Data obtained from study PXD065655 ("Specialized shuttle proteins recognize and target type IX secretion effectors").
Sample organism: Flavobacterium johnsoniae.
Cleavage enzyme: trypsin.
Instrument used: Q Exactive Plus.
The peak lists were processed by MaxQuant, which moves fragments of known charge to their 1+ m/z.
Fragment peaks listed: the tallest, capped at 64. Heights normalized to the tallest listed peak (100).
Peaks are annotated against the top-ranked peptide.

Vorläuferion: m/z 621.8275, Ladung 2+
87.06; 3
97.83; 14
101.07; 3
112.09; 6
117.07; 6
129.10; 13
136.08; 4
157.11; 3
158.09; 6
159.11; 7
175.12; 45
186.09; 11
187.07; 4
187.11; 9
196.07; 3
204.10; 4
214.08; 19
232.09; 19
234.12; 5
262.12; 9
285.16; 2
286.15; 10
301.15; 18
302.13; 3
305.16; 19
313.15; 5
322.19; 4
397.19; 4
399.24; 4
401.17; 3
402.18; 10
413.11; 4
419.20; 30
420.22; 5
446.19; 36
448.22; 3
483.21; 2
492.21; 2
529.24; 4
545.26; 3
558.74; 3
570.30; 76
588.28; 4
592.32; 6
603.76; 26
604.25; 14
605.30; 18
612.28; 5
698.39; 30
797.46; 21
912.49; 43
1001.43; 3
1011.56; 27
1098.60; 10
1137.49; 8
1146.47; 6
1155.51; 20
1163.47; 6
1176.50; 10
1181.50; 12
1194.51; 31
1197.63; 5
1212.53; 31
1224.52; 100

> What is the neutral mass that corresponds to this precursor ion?
1241.640 Da, from (m/z − 1.00728) × 2.

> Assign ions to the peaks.
  175.12 y1
  570.30 y6
  698.39 y7
  797.46 y8
  399.24 y8^2
  912.49 y9
  1011.56 y10
  1098.60 y11
  232.09 b2
  446.19 b4
  545.26 b5
  157.11 y1-18
  158.09 y1-17
  214.08 b2-18
  313.15 b3-18
  117.07 a1
  204.10 a2
  159.11 internal SV-28
  187.11 internal SV
  302.13 internal SVD
  112.09 Imm-R-17

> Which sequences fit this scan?
(cam)-SSVDVKPGSGPR, probability 0.85; else none of these, probability 0.15

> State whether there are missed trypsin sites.
None were missed.

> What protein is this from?
6-phosphogluconolactonase (SAMN05444388_105195, A0A1M5P155), residues 207 to 218.

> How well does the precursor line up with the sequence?
Referenced to the computed m/z of 621.8255, the error is +3.2 ppm.